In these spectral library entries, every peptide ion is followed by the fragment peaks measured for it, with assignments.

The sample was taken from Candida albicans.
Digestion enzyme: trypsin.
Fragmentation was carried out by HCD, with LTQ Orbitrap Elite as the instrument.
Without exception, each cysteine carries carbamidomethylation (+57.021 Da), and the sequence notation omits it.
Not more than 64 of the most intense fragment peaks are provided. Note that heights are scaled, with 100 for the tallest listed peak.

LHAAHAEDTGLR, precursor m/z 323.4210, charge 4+
102.0559 | 7 [imm(E)],
110.0722 | 87 [imm(H)],
112.0880 | 8 [imm(R-NH3)],
115.0876 | 7,
116.0716 | 17,
120.0816 | 5,
129.1032 | 17,
130.0870 | 8,
130.0981 | 7,
136.0763 | 8,
138.0670 | 5,
138.9073 | 11,
143.1188 | 23 [int GL-CO],
144.6060 | 5 [y2^2+],
147.1135 | 11,
154.0983 | 8,
155.0823 | 12,
156.0776 | 6,
156.1138 | 7,
158.0934 | 22 [y1-NH3],
166.0620 | 20,
169.0981 | 5,
171.0779 | 8,
171.1136 | 5 [int GL],
173.0930 | 6 [int AE-CO],
175.1200 | 100 [y1],
178.1347 | 7,
181.1095 | 7 [int HA-CO],
195.1064 | 15,
196.8666 | 13,
198.8636 | 7,
201.0883 | 6 [int AE],
206.8952 | 8,
209.1048 | 33 [int HA],
223.1564 | 12 [a2],
230.0190 | 10,
234.1251 | 15,
244.6235 | 8,
251.1519 | 28 [b2],
251.6492 | 22,
262.1310 | 7,
265.6468 | 34 [b5^2+],
271.1772 | 5 [y2-NH3],
274.1888 | 13,
280.1417 | 20 [int HAA],
288.2045 | 44 [y2],
295.1475 | 6 [y11^4+],
301.1646 | 11 [b6^2+],
308.1370 | 6,
309.1454 | 8,
310.1882 | 7,
313.1944 | 17,
345.2264 | 57 [y3],
351.1796 | 6 [int AAHA],
352.1934 | 5,
365.6881 | 13 [b7^2+],
366.6571 | 14,
387.2745 | 5,
402.2483 | 6,
417.2026 | 8 [int HAAH],
423.2005 | 7 [b8^2+],
444.2944 | 16,
530.2925 | 11,
595.2500 | 7
Certainty: confident

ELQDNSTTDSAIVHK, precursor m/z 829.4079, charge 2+
101.0719 | 24 [imm(Q)],
102.0557 | 2 [a1],
110.0721 | 14 [imm(H)],
129.0667 | 2,
129.1031 | 5 [y1-H2O],
130.0871 | 4 [y1-NH3],
147.1136 | 9 [y1],
156.0776 | 4,
197.1295 | 12,
215.1402 | 26 [a2],
225.1245 | 13 [b2-H2O],
226.0836 | 2,
227.0672 | 4,
229.1192 | 3,
237.1357 | 8 [int VH],
242.1510 | 5 [int LQ],
243.1348 | 15 [b2],
244.0940 | 11 [int QD],
246.1823 | 8,
262.1519 | 4,
266.1625 | 11 [y2-H2O],
284.1731 | 30 [y2],
341.1111 | 4,
342.2043 | 5,
344.1471 | 8,
353.1837 | 14 [b3-H2O],
358.1320 | 3,
361.2104 | 6,
371.1951 | 3 [b3],
383.2421 | 17 [y3],
457.2317 | 2,
468.2104 | 5 [b4-H2O],
473.1892 | 3,
490.2530 | 6,
496.3273 | 7 [y4],
537.2305 | 2,
567.3629 | 4 [y5],
568.2633 | 2,
572.2615 | 3,
586.2754 | 15,
589.3243 | 8,
654.3965 | 11 [y6],
657.3487 | 2,
669.2894 | 4 [b6-H2O],
685.3476 | 3,
690.8323 | 3,
691.3242 | 3,
699.3416 | 5 [y13-H2O^2+],
699.8362 | 8 [y13-NH3^2+],
708.3471 | 3 [y13^2+],
769.4254 | 7 [y7],
811.8920 | 3,
820.4083 | 2 [precursor-H2O^2+],
820.8986 | 2 [precursor-NH3^2+],
831.4514 | 100,
870.4726 | 12 [y8],
971.5215 | 13 [y9],
1058.5543 | 11 [y10],
1155.5763 | 2 [y11-NH3],
1172.5969 | 8 [y11],
1270.6008 | 4 [y12-NH3],
1287.6241 | 13 [y12],
1398.6604 | 3 [y13-NH3],
1415.6869 | 2 [y13]
Certainty: confident

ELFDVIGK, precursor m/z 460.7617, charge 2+
101.0719 | 4,
102.0559 | 6 [a1],
103.0548 | 4,
104.0535 | 4,
110.0722 | 30,
120.0817 | 100 [imm(F)],
129.1031 | 38 [y1-H2O],
130.0871 | 14 [y1-NH3],
132.0817 | 5,
136.0766 | 24,
147.1136 | 23 [y1],
148.0767 | 7,
157.1345 | 46,
166.0872 | 8,
167.1553 | 13,
175.1203 | 14,
185.1295 | 14,
186.1243 | 6 [y2-H2O],
187.1089 | 11 [y2-NH3],
191.1192 | 4,
195.1505 | 13,
197.1296 | 23,
199.1818 | 6,
201.1247 | 10,
204.1355 | 37 [y2],
215.1054 | 5,
215.1401 | 27 [a2],
223.1446 | 20,
226.1199 | 12,
229.1188 | 5,
233.1656 | 6,
235.1106 | 10,
243.1343 | 5 [b2],
244.1310 | 4,
245.0935 | 8,
253.0945 | 9,
261.1579 | 10,
263.1043 | 22,
285.1366 | 6,
294.1829 | 12,
317.2203 | 18 [y3],
359.0306 | 12,
362.1719 | 10 [int FDV],
366.1789 | 4,
372.1909 | 5 [b3-H2O],
400.1645 | 4,
416.2886 | 9 [y4],
432.2592 | 15,
434.7328 | 8,
451.7367 | 7,
487.2199 | 5 [b4-H2O],
531.3176 | 13 [y5],
545.3443 | 13,
584.2864 | 8,
658.4285 | 7,
663.3874 | 5,
664.3435 | 6,
678.3876 | 10 [y6],
694.3755 | 4,
697.3705 | 5,
731.4011 | 5,
757.4598 | 4,
765.4077 | 4,
868.4568 | 4
Certainty: confident

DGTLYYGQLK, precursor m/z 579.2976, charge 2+
101.0719 | 21 [imm(Q)],
104.0540 | 22,
110.0723 | 70,
120.0818 | 25,
127.0873 | 15,
129.1031 | 44 [y1-H2O],
130.0868 | 20 [y1-NH3],
133.0439 | 29,
136.0765 | 50 [imm(Y)],
143.1189 | 21,
147.1137 | 39 [y1],
156.0772 | 33,
171.1138 | 15,
172.1170 | 25,
173.0572 | 18 [b2],
175.1204 | 23,
187.1460 | 18,
197.1298 | 13,
212.1040 | 31,
217.1382 | 88,
228.0990 | 33,
233.1292 | 60,
245.1330 | 18,
246.1095 | 19 [a3],
249.1606 | 13,
256.0942 | 49 [b3-H2O],
260.1980 | 20 [y2],
261.1256 | 43,
274.1038 | 38 [b3],
289.0981 | 24,
322.1519 | 15,
323.1724 | 14,
337.6859 | 15,
341.1832 | 19,
349.1520 | 28,
354.2159 | 13,
379.2080 | 14,
418.7085 | 26,
445.2807 | 27 [y4],
477.2235 | 100,
499.7785 | 47,
519.2732 | 15,
520.2744 | 15,
527.7869 | 16,
528.2899 | 54,
530.3338 | 38,
535.3010 | 36,
536.3054 | 65,
576.2905 | 29,
608.3453 | 41 [y5],
629.4047 | 26,
672.3642 | 30,
673.3649 | 71,
674.3677 | 77,
715.3688 | 14,
740.4316 | 15,
771.4067 | 56 [y6],
786.4456 | 14,
787.4517 | 25,
836.4132 | 21,
884.4893 | 21 [y7],
900.4811 | 13,
901.4956 | 20,
917.4946 | 33
Certainty: confident

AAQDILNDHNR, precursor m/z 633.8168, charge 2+
101.0719 | 23 [imm(Q)],
110.0722 | 30 [imm(H)],
112.0879 | 5 [imm(R-NH3)],
115.0876 | 12 [a2],
120.0817 | 25,
129.1031 | 100,
130.0870 | 14,
133.0438 | 16,
136.0764 | 21,
143.0824 | 10 [b2],
143.1185 | 8,
147.1136 | 29,
156.0776 | 18,
158.0929 | 5 [y1-NH3],
175.1200 | 27 [y1],
197.1655 | 6,
200.1408 | 6,
201.1242 | 6,
219.1503 | 7,
242.1513 | 7,
244.0943 | 20,
244.1671 | 7,
246.1828 | 6,
262.1417 | 11,
296.1078 | 41,
324.1033 | 25,
386.1692 | 11 [b4],
387.2113 | 7,
389.2213 | 5,
393.2520 | 8,
417.7064 | 7,
425.2042 | 11,
426.2210 | 15 [y3],
437.1862 | 11,
519.7670 | 5,
524.2782 | 6,
541.2524 | 6 [y4],
551.7743 | 5,
554.2651 | 7 [y9-NH3^2+],
571.7516 | 7,
605.2966 | 6,
611.3140 | 8,
617.3759 | 7,
624.3204 | 6,
624.8210 | 8,
625.2996 | 5 [precursor-NH3^2+],
626.2664 | 7,
626.7843 | 5,
635.7977 | 20,
636.3169 | 30,
655.2938 | 15 [y5],
737.3450 | 6,
768.3792 | 25 [y6],
834.4000 | 40,
880.2843 | 6,
881.4593 | 7 [y7],
942.5001 | 6,
984.4664 | 6,
993.3762 | 14,
996.4903 | 15 [y8],
1007.4827 | 6,
1024.4940 | 7,
1140.4486 | 13,
1141.4673 | 6
Certainty: confident

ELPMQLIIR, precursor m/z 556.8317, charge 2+
101.0721 | 18 [imm(Q)],
102.0560 | 22 [a1],
103.0551 | 8,
104.0538 | 15 [imm(M)],
110.0723 | 55,
120.0817 | 87,
129.0667 | 13,
129.1031 | 34,
130.0871 | 18,
136.0765 | 100,
141.0666 | 8,
141.1031 | 8,
143.1184 | 8,
147.1135 | 19,
153.1030 | 21,
157.1345 | 30,
158.0932 | 9 [y1-NH3],
159.0929 | 12,
169.0976 | 10,
169.1347 | 12,
171.1137 | 12,
173.1293 | 21,
175.1200 | 63 [y1],
183.1137 | 7,
183.1506 | 18,
185.1296 | 14,
185.1660 | 8,
197.1298 | 33,
199.1819 | 32,
201.1066 | 30,
201.1246 | 20,
207.1138 | 15,
214.1563 | 7,
215.1402 | 74 [a2],
217.0822 | 8,
227.1769 | 21,
229.1018 | 11,
235.1070 | 12,
242.1513 | 12,
243.1344 | 12 [b2],
247.1091 | 8,
249.1608 | 9,
255.1462 | 17,
272.1732 | 13,
288.2043 | 23 [y2],
295.1457 | 8,
301.1298 | 8,
330.1689 | 7,
357.1627 | 16 [int PMQ],
401.2879 | 13 [y3],
435.7676 | 29 [y7^2+],
458.2415 | 9,
472.3274 | 8,
484.3257 | 16,
514.3732 | 19 [y4],
516.2971 | 17,
597.4134 | 7,
642.4326 | 53 [y5],
773.4769 | 36 [y6],
775.4372 | 20,
831.4713 | 7,
870.5281 | 62 [y7],
888.5207 | 25,
926.5702 | 13
Certainty: confident